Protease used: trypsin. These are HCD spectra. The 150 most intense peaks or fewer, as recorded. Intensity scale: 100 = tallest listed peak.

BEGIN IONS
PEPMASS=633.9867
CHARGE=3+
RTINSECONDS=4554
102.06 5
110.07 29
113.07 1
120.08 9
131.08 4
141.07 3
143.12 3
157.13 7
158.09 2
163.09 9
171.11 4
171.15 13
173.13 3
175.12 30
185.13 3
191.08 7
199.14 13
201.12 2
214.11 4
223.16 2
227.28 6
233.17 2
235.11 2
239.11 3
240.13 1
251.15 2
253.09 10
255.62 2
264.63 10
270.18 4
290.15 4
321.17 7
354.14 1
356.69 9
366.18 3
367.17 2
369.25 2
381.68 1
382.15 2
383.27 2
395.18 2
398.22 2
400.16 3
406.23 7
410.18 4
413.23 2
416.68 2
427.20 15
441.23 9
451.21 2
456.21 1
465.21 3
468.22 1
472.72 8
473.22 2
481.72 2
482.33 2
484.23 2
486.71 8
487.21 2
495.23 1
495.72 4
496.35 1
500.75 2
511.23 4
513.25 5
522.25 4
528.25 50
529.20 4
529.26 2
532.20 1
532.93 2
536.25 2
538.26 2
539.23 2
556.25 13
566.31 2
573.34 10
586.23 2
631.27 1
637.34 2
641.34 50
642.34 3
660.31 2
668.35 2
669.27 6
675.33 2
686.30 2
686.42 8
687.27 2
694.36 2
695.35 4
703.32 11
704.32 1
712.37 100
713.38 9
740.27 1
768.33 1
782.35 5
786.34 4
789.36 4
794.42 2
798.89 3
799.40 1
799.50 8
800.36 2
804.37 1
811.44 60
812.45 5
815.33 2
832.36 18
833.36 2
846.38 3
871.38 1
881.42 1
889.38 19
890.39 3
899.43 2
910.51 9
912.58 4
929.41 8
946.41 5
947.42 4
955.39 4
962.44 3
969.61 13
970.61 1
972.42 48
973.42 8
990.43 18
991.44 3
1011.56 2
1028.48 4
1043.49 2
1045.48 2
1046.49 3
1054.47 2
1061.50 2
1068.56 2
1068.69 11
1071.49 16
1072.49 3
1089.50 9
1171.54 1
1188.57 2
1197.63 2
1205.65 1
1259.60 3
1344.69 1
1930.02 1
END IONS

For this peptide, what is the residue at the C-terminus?
Arginine [R].

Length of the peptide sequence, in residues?
A total of 16 residues.

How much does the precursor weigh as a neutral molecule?
Take the m/z, subtract 1.00728, multiply what remains by 3, and you get 1898.938 Da.

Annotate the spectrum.
175.12 = y1 | 290.15 = y2 | 427.20 = y3 | 214.11 = y3++ | 528.25 = y4 | 264.63 = y4++ | 641.34 = y5 | 321.17 = y5++ | 712.37 = y6 | 356.69 = y6++ | 811.44 = y7 | 406.23 = y7++ | 910.51 = y8 | 1011.56 = y9 | 1197.63 = y11 | 1344.69 = y12 | 798.89 = y14++ | 532.93 = y14+++ | 191.08 = b1 | 441.23 = b3 | 556.25 = b4 | 703.32 = b5 | 832.36 = b6 | 416.68 = b6++ | 889.38 = b7 | 990.43 = b8 | 495.72 = b8++ | 1089.50 = b9 | 1188.57 = b10 | 1259.60 = b11 | 158.09 = y1-NH3 | 410.18 = y3-NH3 | 511.23 = y4-NH3 | 255.62 = y4-H2O++ | 694.36 = y6-H2O | 695.35 = y6-NH3 | 794.42 = y7-NH3 | 871.38 = b7-H2O | 972.42 = b8-H2O | 486.71 = b8-H2O++ | 1071.49 = b9-H2O | 536.25 = b9-H2O++ | 163.09 = a1 | 413.23 = a3 | 675.33 = a5 | 804.37 = a6 | 962.44 = a8 | 1061.50 = a9 | 143.12 = int VA-CO | 157.13 = int AI-CO | 171.11 = int VA | 171.15 = int VV-CO | 173.13 = int TV-CO | 185.13 = int AI | 199.14 = int VV | 201.12 = int TV | 223.16 = int LH-CO | 239.11 = int TH | 251.15 = int LH | 253.09 = int HD | 270.18 = int VVA | 354.14 = int THD | 366.18 = int LHD | 383.27 = int VVAI | 400.16 = int HDF | 513.25 = int LHDF | 529.20 = int HDFE | 102.06 = immonium E | 110.07 = immonium H | 120.08 = immonium F | 487.21 = b8-H2O++ 13C | 529.26 = y4 13C | 642.34 = y5 13C | 704.32 = b5 13C | 713.38 = y6 13C | 812.45 = y7 13C | 833.36 = b6 13C | 890.39 = b7 13C | 973.42 = b8-H2O 13C | 991.44 = b8 13C | 1072.49 = b9-H2O 13C

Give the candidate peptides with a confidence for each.
* (carb)-FLHDFEGTVVAITHDR (confidence 0.85)
* something else (confidence 0.15)